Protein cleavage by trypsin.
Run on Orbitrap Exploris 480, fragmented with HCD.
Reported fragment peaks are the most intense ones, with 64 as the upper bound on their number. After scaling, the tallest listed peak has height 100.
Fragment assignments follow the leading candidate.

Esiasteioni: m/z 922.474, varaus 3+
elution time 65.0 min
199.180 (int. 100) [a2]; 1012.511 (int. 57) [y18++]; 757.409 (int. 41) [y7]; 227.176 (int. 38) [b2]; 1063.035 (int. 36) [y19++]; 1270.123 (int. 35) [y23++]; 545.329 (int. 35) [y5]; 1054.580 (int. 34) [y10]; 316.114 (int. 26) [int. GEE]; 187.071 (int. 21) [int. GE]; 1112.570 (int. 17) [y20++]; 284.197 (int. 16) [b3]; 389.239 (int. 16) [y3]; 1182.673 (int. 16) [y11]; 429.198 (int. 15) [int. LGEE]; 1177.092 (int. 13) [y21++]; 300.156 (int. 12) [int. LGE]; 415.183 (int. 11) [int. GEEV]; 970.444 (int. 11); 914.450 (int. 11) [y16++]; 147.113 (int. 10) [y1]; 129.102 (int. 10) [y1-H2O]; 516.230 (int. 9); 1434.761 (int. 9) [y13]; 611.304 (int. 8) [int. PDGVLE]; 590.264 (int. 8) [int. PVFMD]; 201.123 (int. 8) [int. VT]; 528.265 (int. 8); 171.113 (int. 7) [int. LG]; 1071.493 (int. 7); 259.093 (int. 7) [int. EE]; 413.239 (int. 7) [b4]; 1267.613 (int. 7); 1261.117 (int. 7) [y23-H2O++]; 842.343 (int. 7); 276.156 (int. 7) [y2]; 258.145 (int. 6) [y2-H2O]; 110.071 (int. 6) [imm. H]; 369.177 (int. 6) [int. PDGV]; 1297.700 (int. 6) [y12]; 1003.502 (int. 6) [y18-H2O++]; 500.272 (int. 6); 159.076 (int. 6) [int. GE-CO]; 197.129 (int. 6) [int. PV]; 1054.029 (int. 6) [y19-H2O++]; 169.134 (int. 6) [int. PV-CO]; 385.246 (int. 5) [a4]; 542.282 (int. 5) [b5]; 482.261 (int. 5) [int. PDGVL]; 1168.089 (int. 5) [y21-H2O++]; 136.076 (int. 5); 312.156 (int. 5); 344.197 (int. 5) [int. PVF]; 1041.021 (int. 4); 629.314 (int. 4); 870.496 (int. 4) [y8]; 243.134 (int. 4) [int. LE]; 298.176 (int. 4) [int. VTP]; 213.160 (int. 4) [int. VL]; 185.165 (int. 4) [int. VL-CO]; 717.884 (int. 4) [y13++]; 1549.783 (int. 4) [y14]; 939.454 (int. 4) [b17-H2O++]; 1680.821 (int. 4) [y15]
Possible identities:
* ILGEEVTPVFMDHDKPSLPDGVLEK, probability 99%
Monoisotopic mass: 2764.3993 Da
Intensity explained: 91%
Bonds covered: 19 of 24
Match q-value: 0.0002
Measured neutral mass: 2764.400 Da